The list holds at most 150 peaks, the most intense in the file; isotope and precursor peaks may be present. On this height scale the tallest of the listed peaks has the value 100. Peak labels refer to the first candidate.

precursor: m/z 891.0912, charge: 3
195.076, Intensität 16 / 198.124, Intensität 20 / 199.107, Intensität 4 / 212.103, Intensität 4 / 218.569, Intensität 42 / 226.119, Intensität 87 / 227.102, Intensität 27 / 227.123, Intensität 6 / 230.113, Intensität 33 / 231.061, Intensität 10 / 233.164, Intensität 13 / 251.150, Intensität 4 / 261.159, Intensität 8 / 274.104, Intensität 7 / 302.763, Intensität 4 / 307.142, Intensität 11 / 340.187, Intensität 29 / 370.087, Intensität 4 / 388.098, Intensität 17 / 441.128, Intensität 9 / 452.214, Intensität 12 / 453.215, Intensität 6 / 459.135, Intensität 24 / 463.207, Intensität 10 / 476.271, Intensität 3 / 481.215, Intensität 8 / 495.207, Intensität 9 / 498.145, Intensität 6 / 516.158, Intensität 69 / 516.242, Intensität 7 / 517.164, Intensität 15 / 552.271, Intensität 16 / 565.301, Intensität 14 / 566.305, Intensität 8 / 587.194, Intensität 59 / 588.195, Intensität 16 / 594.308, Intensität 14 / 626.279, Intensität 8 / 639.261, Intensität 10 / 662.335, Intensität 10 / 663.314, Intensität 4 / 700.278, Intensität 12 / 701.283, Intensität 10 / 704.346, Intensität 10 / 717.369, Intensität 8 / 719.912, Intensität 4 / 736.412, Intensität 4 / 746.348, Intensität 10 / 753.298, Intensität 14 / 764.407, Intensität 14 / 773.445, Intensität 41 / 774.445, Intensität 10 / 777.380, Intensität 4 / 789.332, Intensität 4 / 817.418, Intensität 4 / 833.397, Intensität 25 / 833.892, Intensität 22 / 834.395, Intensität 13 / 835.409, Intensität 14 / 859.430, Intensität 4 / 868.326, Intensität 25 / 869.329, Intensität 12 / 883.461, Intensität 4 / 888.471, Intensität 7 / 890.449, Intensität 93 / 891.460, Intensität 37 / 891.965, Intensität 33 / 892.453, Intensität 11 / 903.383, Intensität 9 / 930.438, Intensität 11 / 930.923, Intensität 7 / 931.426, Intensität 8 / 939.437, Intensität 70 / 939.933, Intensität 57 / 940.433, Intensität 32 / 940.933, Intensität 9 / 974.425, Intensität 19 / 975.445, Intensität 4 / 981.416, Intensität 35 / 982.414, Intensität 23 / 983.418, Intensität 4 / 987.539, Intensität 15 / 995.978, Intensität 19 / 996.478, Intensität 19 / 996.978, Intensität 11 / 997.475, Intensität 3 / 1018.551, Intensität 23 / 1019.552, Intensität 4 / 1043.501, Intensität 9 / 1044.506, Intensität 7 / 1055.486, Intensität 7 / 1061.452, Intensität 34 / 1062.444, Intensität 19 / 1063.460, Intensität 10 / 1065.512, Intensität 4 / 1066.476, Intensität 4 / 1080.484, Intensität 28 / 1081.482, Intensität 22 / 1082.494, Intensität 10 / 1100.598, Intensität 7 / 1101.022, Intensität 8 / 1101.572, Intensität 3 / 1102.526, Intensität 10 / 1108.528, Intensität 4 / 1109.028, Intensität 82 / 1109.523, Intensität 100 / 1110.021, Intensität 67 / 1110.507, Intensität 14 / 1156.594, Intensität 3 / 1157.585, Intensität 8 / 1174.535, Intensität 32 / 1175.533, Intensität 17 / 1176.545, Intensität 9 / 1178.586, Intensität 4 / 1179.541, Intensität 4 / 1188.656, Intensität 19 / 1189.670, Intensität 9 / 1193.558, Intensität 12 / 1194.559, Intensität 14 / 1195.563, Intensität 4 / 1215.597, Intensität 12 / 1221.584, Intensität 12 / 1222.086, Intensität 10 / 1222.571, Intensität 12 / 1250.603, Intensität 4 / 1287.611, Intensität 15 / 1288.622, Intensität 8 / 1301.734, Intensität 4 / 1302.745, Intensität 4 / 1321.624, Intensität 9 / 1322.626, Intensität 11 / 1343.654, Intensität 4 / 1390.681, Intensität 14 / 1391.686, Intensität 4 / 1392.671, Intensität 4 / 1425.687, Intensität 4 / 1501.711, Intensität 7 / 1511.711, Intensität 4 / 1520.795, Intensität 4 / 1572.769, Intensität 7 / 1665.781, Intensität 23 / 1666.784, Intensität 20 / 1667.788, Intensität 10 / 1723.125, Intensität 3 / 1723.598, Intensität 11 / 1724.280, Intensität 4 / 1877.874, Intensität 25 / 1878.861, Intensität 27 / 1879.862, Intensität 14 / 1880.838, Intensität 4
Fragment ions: 463.207 [y3 +C[+57.0215]QR] | 626.279 [y4 +Y] | 789.332 [y5 +Y] | 903.383 [y6 +N] | 974.425 [y7 +A] | 1061.452 [y8 +S] | 1174.535 [y9 +L] | 1287.611 [y10 +L] | 1511.711 [y12 +SH] | 1665.781 [y14 +GP] | 833.397 [y14++] | 1877.874 [y16 +PD] | 939.437 [y16++] | 995.978 [y17++ +I] | 1109.028 [y19++ +PE] | 1221.584 [y21++ +PQ] | 230.113 [b2 +TQ] | 552.271 [b5 +PQP] | 930.438 [y16-H2O++] | 930.923 [y16-NH3++] | 212.103 [b2-H2O] | 663.314 [b6-H2O] | 777.380 [b7-NH3] | 340.187 [int PEI] | 452.214 [int PQPE] | 565.301 [int PQPEI] | 453.215 [int PQPE 13C] | 566.305 [int PQPEI 13C] | 833.892 [y14++ 13C] | 834.395 [y14++ 13C2] | 931.426 [y16-NH3++ 13C] | 939.933 [y16++ 13C] | 940.433 [y16++ 13C2] | 940.933 [y16++ 13C3] | 996.478 [y17++ 13C] | 996.978 [y17++ 13C2] | 997.475 [y17++ 13C3] | 1109.523 [y19++ 13C] | 1110.021 [y19++ 13C2] | 1175.533 [y9 13C] | 1176.545 [y9 13C2] | 1222.086 [y21++ 13C] | 1288.622 [y10 13C] | 1666.784 [y14 13C] | 1667.788 [y14 13C2]
First choice: TQPQPEIPDGPSHLLSANYYC[+57.0215]QR
Conf.: 99%
Other possibilities: none close
PTMs: carbamidomethylation on C21 | Chemical formula: C116H175N33O38S | Monoisotopic mass: 2670.2496 Da | Mass error: +0.8 ppm | Intensity explained: 40% | Cleavages seen: 15 of 22 | From protein: NADH dehydrogenase [ubiquinone] 1 alpha subcomplex subunit 7 (ND-B14.5A, Q8SYB3) | Species: Drosophila melanogaster | Order taken from the database: T1-Q2, P3-Q4, P8-D9, G10-P11, S12-H13, C21-R23

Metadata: The biological source of the sample is Drosophila melanogaster. The digestion used trypsin. Acquired on Q Exactive HF with HCD.